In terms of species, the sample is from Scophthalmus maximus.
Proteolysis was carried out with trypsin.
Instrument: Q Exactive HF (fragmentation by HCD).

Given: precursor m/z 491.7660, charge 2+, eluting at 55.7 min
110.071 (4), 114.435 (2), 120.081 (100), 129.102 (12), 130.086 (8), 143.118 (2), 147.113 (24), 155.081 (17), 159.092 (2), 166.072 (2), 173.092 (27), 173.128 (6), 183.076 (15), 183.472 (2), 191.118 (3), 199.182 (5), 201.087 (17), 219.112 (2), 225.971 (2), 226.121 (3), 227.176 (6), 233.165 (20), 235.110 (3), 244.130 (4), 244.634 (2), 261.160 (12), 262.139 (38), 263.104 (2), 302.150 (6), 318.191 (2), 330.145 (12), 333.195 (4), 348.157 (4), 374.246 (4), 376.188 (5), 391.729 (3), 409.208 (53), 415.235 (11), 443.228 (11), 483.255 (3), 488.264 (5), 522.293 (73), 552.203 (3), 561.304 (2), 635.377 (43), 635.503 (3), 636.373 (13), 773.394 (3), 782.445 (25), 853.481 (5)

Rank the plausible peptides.
EAFLLFDK (very strong)

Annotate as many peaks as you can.
* 147.11 = y1
* 262.14 = y2
* 409.21 = y3
* 522.29 = y4
* 635.38 = y5
* 318.19 = y5^2+
* 782.45 = y6
* 391.73 = y6^2+
* 853.48 = y7
* 201.09 = b2
* 348.16 = b3
* 129.10 = y1-H2O
* 130.09 = y1-NH3
* 244.13 = y2-H2O
* 183.08 = b2-H2O
* 330.15 = b3-H2O
* 443.23 = b4-H2O
* 173.09 = a2
* 483.26 = p-NH3^2+
* 191.12 = int. AF-CO
* 199.18 = int. LL-CO
* 219.11 = int. AF
* 227.18 = int. LL
* 233.17 = int. FL-CO
* 235.11 = int. FD-CO
* 261.16 = int. FL
* 263.10 = int. FD
* 374.25 = int. FLL
* 376.19 = int. LFD
* 120.08 = imm. F